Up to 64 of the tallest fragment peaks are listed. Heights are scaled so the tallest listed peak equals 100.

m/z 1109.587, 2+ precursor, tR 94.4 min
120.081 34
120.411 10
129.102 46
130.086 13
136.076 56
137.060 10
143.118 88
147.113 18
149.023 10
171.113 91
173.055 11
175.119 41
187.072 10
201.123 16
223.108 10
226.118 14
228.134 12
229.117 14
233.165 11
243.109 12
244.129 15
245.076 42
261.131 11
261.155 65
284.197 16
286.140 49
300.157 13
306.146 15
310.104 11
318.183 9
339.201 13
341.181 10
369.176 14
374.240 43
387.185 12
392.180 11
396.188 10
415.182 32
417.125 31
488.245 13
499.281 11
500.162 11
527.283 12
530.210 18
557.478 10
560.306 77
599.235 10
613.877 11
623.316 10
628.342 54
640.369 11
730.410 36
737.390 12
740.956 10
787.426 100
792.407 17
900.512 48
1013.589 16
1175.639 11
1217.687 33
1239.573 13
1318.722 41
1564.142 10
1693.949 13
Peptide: AVIGDEDTVTGFLLGGIGELNK 99%
Chemical formula: C98H160N24O34 | Monoisotopic mass: 2217.1529 Da | Matched intensity: 66% | Source protein: V-type proton ATPase subunit F (ATP6V1F, Q16864) | Residues: 9-30 | Organism: Homo sapiens
Peak identities:
immonium F	120.081
y1-H2O	129.102
y1-NH3	130.086
a2	143.118
y1	147.113
b2	171.113
int. GD	173.055
int. GE	187.072
int. TV	201.123
int. LN	228.134
y2-NH3	244.129
int. DE	245.076
y2	261.155
b3	284.197
int. IGD	286.140
int. IGE	300.157
int. TGF	306.146
int. GFL	318.183
y3	374.240
int. IGDE	415.182
int. GDED	417.125
y5	560.306
y7	730.410
y8	787.426
y9	900.512
y10	1013.589
y12	1217.687
y13	1318.722

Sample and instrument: The sample material stems from Homo sapiens. Conditions of this sample: material: primary macrophages; treatment: uninfected; time: 6 h; extract: phosphopeptide enrichment (iron affinity); method: Q Exactive positive DDA top10 HCD, 110 min gradient. MS/MS fragmentation: HCD.